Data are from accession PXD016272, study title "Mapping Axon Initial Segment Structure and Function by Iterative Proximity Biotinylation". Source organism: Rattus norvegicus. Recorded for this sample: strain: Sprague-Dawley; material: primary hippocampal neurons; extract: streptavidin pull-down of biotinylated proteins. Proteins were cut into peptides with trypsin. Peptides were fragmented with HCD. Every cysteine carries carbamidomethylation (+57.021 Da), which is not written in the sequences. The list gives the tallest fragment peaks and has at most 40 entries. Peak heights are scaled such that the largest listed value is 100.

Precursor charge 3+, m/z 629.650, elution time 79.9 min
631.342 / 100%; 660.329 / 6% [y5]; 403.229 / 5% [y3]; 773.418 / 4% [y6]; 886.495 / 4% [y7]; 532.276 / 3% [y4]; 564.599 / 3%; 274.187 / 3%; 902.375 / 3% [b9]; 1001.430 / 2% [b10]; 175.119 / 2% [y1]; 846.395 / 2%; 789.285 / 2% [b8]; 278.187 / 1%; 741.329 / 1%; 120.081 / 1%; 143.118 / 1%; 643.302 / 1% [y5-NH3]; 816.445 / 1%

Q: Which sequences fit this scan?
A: {"ADGAQCADLVLLQELDR": 0.99}

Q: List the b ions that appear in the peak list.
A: b8, b9 and b10.